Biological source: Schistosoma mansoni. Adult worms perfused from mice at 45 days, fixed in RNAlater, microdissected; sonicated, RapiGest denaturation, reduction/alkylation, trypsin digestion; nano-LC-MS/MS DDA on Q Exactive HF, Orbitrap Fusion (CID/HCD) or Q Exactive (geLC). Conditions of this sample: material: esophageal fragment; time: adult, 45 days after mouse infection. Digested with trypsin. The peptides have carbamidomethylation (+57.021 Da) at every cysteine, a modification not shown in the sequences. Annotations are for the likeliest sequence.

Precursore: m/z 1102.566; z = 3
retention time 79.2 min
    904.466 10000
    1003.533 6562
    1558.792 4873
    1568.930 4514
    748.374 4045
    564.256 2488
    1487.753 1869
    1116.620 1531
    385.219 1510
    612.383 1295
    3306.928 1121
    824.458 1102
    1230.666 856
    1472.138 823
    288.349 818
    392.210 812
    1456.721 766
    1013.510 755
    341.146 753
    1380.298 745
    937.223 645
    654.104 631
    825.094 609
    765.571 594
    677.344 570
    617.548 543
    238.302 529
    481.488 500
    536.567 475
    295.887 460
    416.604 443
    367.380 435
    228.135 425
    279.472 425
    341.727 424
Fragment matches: 228.135 = internal NL; 341.146 = internal PDQ; 385.219 = b3; 564.256 = y5; 612.383 = b5; 677.344 = y6; 748.374 = y7; 824.458 = b7; 904.466 = y9; 1003.533 = y10; 1116.620 = y11; 1230.666 = y12; 1558.792 = y15
Proposed peptides: {"LRDVKPDQFVECFIAEQNLVGVAIGCATR": "90%"}
Calculated monoisotopic mass: 3304.6697 Da
Intensity explained: 66%
Bond coverage: 11 of 28
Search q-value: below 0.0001
Observed mass: 3304.676 Da
Residues whose order the peaks leave open: L1-D3, V4-K5, P6-D7, Q8-I14, A15-Q17, G21-V22, G25-R29